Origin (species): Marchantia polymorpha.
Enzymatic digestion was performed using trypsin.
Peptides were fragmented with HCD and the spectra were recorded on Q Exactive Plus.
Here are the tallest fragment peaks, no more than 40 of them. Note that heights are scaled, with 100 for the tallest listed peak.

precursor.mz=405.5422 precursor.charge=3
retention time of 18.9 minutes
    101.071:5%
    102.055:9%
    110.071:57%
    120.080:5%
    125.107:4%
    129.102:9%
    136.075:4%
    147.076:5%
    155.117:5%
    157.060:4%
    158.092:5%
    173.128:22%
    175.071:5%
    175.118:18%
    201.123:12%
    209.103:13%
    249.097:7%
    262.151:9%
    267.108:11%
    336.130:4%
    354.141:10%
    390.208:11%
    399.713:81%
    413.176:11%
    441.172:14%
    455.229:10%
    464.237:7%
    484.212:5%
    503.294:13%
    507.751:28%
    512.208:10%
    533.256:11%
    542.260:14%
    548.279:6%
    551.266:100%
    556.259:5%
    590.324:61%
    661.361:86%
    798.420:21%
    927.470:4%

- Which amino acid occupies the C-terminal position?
  R, arginine.

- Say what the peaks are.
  {"y1 +R": 175.118, "y2 +S": 262.151, "y3 +Q": 390.208, "y4 +L": 503.294, "y5 +S": 590.324, "y6 +A": 661.361, "y7 +H": 798.420, "y7++": 399.713, "y8 +E": 927.470, "y8++": 464.237, "y9++ +S": 507.751, "y10++ +S": 551.266, "b2 +LS": 201.123, "y1-NH3": 158.092, "y8-H2O++": 455.229, "y10-H2O++": 542.260, "a2": 173.128, "internal SS-CO": 147.076, "internal SS-H2O": 157.060, "internal SS": 175.071, "internal HA": 209.103, "internal EH-H2O": 249.097, "internal EH": 267.108, "internal SEH-H2O": 336.130, "internal SEH": 354.141, "internal SSEH": 441.172, "Imm-Q": 101.071, "Imm-E": 102.055, "Imm-H": 110.071}

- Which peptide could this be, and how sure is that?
    LSSEHASLQSR 99%

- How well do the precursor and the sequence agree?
  The m/z should be 405.5423 in theory, so the error is -0.3 ppm.

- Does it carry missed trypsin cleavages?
  Zero.

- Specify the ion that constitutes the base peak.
  The ion observed at m/z 551.266 is y10++. It represents the last 10 residues (SSEHASLQSR), charge 2+.